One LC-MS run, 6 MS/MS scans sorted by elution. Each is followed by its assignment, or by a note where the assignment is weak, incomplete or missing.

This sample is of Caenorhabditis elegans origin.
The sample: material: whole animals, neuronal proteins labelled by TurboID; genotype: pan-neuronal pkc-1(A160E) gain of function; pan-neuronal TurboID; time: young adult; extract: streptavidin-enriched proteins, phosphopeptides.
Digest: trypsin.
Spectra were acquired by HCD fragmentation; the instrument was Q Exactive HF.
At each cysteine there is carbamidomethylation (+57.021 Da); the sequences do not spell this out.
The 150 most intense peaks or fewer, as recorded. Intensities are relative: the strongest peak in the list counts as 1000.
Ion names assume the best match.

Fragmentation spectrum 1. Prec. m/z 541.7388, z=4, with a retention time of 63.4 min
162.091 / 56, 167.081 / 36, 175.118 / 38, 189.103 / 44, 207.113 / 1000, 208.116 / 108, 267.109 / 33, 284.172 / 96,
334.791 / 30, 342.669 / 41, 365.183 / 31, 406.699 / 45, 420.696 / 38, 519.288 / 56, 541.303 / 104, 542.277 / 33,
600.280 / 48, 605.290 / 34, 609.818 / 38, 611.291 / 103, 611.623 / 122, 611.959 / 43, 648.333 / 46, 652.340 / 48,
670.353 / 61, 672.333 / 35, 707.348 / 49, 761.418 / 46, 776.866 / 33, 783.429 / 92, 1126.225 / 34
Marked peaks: 207.113 -> y3(2+) | 267.109 -> int. EH | 284.172 -> y2 | 652.340 -> y5-H2O | 670.353 -> y5 | 707.348 -> y12(2+) | 783.429 -> y6
Likeliest peptide: SFDS[Phospho]PHASEQSQIEKEHK
How sure: medium, 65%
Other contenders: S[Phospho]FDSPHASEQSQIEKEHK [very low, 15%]
These differ only in where the modification sits.

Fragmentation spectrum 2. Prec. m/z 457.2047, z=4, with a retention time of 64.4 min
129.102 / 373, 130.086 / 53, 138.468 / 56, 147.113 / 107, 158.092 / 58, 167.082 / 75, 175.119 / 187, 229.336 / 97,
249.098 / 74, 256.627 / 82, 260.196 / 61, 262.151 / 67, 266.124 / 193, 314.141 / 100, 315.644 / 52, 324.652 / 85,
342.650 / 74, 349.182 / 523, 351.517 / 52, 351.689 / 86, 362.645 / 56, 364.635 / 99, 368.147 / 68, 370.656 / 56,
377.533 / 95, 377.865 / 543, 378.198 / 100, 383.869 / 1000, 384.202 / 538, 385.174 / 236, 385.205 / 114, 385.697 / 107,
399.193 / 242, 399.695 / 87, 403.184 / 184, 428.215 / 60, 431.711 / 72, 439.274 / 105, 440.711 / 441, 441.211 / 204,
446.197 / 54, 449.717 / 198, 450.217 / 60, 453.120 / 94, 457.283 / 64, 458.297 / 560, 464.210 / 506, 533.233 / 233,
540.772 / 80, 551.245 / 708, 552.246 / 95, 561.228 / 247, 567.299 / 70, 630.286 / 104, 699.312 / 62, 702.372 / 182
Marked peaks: 158.092 -> y1-NH3 | 175.119 -> y1 | 249.098 -> b2-NH3 | 262.151 -> y2 | 266.124 -> b2 | 314.141 -> b5(2+) | 315.644 -> y6-H2O(2+) | 324.652 -> y6(2+) | 342.650 -> b6(2+) | 349.182 -> y3 | 385.174 -> b3-H2O | 399.193 -> b7(2+) | 399.695 -> b7(2+) iso1 | 403.184 -> b3 | 440.711 -> b8-H2O(2+) | 441.211 -> b8-H2O(2+) iso1 | 446.197 -> y4-H2O | 449.717 -> b8(2+) | 450.217 -> b8(2+) iso1 | 464.210 -> y4 | 533.233 -> y5-H2O | 540.772 -> b10-H3PO4(2+) | 551.245 -> y5 | 552.246 -> y5 iso1 | 630.286 -> y6-H2O
Likeliest peptide: HQHHSGITLS[Phospho]PSDSSR
How sure: fairly high, 85%
Other contenders: HQHHSGITLSPS[Phospho]DSSR [very low, 10%]
These differ only in where the modification sits.
Precursor error: -0.4 ppm | Share of listed intensity explained: 48% | Cleavages seen: 12 of 15

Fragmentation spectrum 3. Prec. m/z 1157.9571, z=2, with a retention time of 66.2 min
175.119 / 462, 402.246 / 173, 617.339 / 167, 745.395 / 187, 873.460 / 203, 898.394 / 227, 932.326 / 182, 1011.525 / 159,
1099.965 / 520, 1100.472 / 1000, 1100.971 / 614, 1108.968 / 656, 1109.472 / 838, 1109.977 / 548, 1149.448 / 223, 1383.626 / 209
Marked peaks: 175.119 -> y1 | 402.246 -> y3 | 617.339 -> y5 | 745.395 -> y6 | 873.460 -> y7 | 898.394 -> y15-H3PO4(2+) | 1108.968 -> precursor-H3PO4(2+) | 1109.472 -> precursor-H3PO4(2+) iso1 | 1109.977 -> precursor-H3PO4(2+) iso2 | 1149.448 -> precursor-NH3(2+) | 1383.626 -> y11
Likeliest peptide: EYEVS[Phospho]EDEDEHQQSQVQR
How sure: fairly high, 85%
Precursor error: -1.1 ppm | Share of listed intensity explained: 61% | Cleavages seen: 6 of 17

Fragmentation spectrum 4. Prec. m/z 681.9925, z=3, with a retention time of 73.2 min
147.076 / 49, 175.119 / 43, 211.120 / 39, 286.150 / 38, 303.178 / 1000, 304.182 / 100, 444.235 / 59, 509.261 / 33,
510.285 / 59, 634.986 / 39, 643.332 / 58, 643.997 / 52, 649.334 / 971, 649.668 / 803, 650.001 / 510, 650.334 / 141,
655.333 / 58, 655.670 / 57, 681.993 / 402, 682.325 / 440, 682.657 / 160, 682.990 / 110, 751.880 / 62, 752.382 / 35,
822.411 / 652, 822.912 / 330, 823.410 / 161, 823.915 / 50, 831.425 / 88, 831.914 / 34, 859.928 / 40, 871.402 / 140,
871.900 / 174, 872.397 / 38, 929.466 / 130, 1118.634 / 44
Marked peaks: 175.119 -> y1 | 211.120 -> b2-NH3 | 286.150 -> y2-NH3 | 303.178 -> y2 | 304.182 -> y2 iso1 | 444.235 -> b4-H3PO4 | 509.261 -> b10-H3PO4(2+) | 649.334 -> precursor-H3PO4(3+) | 649.668 -> precursor-H3PO4(3+) iso1 | 650.001 -> precursor-H3PO4(3+) iso2 | 650.334 -> precursor-H3PO4(3+) iso3 | 681.993 -> precursor(3+) | 682.325 -> precursor(3+) iso1 | 682.657 -> precursor(3+) iso2 | 682.990 -> precursor(3+) iso3 | 751.880 -> y14(2+) | 752.382 -> y14(2+) iso1 | 822.411 -> b16-H3PO4(2+) | 822.912 -> b16-H3PO4(2+) iso1 | 823.410 -> b16-H3PO4(2+) iso2 | 823.915 -> b16-H3PO4(2+) iso3 | 859.928 -> y16-H3PO4(2+) | 871.402 -> b16(2+) | 871.900 -> b16(2+) iso1 | 872.397 -> b16(2+) iso2 | 929.466 -> y8
Likeliest peptide: ARFS[Phospho]AASSTRPITEADQR
How sure: fairly high, 85%
Precursor error: +1.1 ppm | Share of listed intensity explained: 93% | Cleavages seen: 4 of 17

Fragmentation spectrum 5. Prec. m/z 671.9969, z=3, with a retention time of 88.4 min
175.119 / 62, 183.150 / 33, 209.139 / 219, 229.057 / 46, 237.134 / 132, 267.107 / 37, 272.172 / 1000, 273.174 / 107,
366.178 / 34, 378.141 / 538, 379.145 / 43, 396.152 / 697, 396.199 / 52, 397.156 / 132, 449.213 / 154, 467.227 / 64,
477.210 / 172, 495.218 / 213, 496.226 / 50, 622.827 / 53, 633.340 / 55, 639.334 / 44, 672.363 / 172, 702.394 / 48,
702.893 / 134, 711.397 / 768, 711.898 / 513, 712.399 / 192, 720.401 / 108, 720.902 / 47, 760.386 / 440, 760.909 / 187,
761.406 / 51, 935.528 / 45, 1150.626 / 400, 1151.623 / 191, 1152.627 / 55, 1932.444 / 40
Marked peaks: 175.119 -> y1 | 209.139 -> int. HV-CO | 237.134 -> int. HV | 267.107 -> int. EH | 272.172 -> y2 | 273.174 -> y2 iso1 | 366.178 -> int. EHV | 378.141 -> b3-H2O | 379.145 -> b3-H2O iso1 | 396.152 -> b3 | 397.156 -> b3 iso1 | 467.227 -> a4 | 477.210 -> b4-H2O | 495.218 -> b4 | 496.226 -> b4 iso1 | 639.334 -> precursor-H3PO4(3+) | 711.397 -> y13-H3PO4(2+) | 711.898 -> y13-H3PO4(2+) iso1 | 712.399 -> y13-H3PO4(2+) iso2 | 760.386 -> y13(2+)
Likeliest peptide: EEHVPLSVLANESRT[Phospho]PR
How sure: medium, 70%
Other contenders: EEHVPLSVLANES[Phospho]RTPR [very low, 10%]; EEHVPLS[Phospho]VLANESRTPR [very low, 5%]
These differ only in where the modification sits.

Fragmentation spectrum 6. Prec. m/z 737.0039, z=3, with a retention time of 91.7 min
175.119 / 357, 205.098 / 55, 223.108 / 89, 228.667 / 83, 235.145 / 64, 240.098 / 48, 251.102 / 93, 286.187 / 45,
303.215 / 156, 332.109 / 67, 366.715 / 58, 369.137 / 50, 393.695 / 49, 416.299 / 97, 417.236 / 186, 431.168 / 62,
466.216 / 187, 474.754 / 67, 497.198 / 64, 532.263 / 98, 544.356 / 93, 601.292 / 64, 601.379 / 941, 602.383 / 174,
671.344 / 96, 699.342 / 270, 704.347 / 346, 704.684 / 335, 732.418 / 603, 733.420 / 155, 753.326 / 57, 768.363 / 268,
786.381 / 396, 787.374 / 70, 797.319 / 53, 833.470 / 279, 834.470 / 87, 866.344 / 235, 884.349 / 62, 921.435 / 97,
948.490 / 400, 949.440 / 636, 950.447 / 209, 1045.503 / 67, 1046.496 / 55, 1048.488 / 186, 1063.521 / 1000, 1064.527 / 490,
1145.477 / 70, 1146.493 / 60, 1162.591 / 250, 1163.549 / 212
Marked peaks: 175.119 -> y1 | 223.108 -> int. SY-CO | 251.102 -> int. SY | 286.187 -> y2-NH3 | 303.215 -> y2 | 332.109 -> int. DDT | 366.715 -> y6(2+) | 393.695 -> b8-H3PO4(2+) | 416.299 -> y3 | 417.236 -> y7(2+) | 474.754 -> y8(2+) | 532.263 -> y9(2+) | 544.356 -> y4 | 601.379 -> y5 | 602.383 -> y5 iso1 | 699.342 -> b7-H3PO4 | 704.347 -> precursor-H3PO4(3+) | 704.684 -> precursor-H3PO4(3+) iso1 | 732.418 -> y6 | 733.420 -> y6 iso1 | 786.381 -> b8-H3PO4 | 797.319 -> b7 | 833.470 -> y7 | 834.470 -> y7 iso1 | 866.344 -> b8-H2O | 884.349 -> b8 | 948.490 -> y8 | 949.440 -> b9-H3PO4 | 950.447 -> b9-H3PO4 iso1 | 1045.503 -> y9-H2O | 1063.521 -> y9 | 1064.527 -> y9 iso1 | 1162.591 -> y10
Likeliest peptide: TGS[Phospho]RESVSYVDDTMGQLKR
How sure: low, 45%
Other contenders: TGSRES[Phospho]VSYVDDTMGQLKR [very low, 30%]; T[Phospho]GSRESVSYVDDTMGQLKR [very low, 25%]
These differ only in where the modification sits.